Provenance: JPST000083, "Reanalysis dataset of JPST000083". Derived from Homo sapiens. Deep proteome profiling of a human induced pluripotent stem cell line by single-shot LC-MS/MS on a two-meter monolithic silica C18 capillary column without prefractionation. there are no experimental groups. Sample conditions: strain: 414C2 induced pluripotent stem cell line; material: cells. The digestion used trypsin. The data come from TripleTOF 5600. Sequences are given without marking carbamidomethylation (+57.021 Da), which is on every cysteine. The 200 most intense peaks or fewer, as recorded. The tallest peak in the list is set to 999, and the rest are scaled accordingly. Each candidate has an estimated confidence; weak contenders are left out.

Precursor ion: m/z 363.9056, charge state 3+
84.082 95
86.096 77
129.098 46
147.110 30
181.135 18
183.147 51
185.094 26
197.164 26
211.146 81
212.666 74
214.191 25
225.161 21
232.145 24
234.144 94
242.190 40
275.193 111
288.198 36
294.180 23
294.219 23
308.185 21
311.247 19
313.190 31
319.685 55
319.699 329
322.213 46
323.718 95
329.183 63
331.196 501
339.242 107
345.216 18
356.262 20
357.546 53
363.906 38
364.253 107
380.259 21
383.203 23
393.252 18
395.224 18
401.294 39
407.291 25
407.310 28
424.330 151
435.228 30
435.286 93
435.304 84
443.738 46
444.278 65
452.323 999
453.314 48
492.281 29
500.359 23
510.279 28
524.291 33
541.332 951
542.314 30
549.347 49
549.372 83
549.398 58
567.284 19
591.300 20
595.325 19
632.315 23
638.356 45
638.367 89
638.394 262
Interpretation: KIPIPPLPSK
Estimated probability: 99%
Elemental formula: C53H92N12O12; Calculated mass: 1088.6958 Da; Intensity explained: 75%; Bond coverage: 8 of 9; Protein match: Developmental pluripotency-associated protein 4 (DPPA4, Q7L190); Measured neutral mass: 1088.695 Da; Order taken from the database: K1-I2
Assigned peaks: 84.082 -> imm. K-NH3, 86.096 -> imm. L/I, 147.110 -> y1, 183.147 -> internal IP-CO, 211.146 -> internal IP, 214.191 -> a2, 225.161 -> b2-NH3, 234.144 -> y2, 242.190 -> b2, 275.193 -> b5 2+, 311.247 -> a3, 313.190 -> y3-H2O, 319.699 -> y6 2+, 322.213 -> b3-NH3, 323.718 -> b6 2+, 331.196 -> y3, 339.242 -> b3, 363.906 -> p 3+, 380.259 -> b7 2+, 424.330 -> a4, 435.304 -> b4-NH3, 444.278 -> y4, 452.323 -> b4, 492.281 -> internal PPLPS, 541.332 -> y5, 549.372 -> b5, 638.394 -> y6